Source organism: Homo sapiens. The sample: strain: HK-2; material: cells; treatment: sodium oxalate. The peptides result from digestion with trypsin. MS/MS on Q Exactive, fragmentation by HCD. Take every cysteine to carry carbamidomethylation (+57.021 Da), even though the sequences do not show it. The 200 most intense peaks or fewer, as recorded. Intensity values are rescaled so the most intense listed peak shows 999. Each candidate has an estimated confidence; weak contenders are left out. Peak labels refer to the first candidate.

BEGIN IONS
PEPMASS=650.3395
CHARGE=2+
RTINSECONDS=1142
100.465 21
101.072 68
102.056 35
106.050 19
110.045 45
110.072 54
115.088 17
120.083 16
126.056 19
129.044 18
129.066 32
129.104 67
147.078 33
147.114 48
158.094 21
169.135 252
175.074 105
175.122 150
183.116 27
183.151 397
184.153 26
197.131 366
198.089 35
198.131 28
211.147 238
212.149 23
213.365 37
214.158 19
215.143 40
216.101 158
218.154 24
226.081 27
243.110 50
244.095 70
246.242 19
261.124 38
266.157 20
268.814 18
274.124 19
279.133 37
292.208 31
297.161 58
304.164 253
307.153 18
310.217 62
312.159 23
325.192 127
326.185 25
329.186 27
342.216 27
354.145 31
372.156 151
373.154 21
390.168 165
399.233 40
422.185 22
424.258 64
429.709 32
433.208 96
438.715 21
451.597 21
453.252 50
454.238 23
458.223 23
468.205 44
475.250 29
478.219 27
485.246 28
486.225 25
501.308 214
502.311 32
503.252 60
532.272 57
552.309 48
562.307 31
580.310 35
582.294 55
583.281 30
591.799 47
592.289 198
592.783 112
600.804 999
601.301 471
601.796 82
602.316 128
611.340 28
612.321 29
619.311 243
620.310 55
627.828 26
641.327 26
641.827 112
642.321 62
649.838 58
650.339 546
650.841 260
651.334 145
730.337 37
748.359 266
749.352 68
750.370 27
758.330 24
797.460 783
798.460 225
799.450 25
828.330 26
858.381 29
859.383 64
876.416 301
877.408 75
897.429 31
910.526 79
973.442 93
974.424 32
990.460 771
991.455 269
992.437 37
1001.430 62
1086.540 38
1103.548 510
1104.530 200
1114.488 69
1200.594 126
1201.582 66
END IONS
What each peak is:
  175.122 y1
  304.164 y2
  433.208 y3
  532.272 y4
  619.311 y5
  748.359 y6
  876.416 y7
  438.715 y7++
  990.460 y8
  1103.548 y9
  1200.594 y10
  600.804 y10++
  197.131 b2
  310.217 b3
  424.258 b4
  158.094 y1-NH3
  730.337 y6-H2O
  859.383 y7-NH3
  429.709 y7-H2O++
  973.442 y8-NH3
  591.799 y10-H2O++
  592.289 y10-NH3++
  292.208 b3-H2O
  169.135 a2
  641.327 precursor-H2O++
  641.827 precursor-NH3++
  650.339 precursor++
  183.151 internal-PL-CO
  211.147 internal-PL
  243.110 internal-NQ
  325.192 internal-PLN
  354.145 internal-NQE-H2O
  372.156 internal-NQE
  453.252 internal-PLNQ
  582.294 internal-PLNQE
  101.072 imm Q
  102.056 imm E
  184.153 internal-PL-CO isotope
  212.149 internal-PL isotope
  601.301 y10++ isotope
  620.310 y5 isotope
  650.841 precursor++ isotope
  991.455 y8 isotope
Proposed peptide: VPLNQESVEER
Confidence: 0.99
Mods: none
Theoretical neutral mass: 1298.6466 Da
Precursor mass error: +13.7 ppm
Bond coverage: 10 of 10
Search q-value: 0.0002
Source protein: Nuclear pore complex protein Nup93 (NUP93, Q8N1F7)
Taxon: Homo sapiens
Residues the ladder does not order: none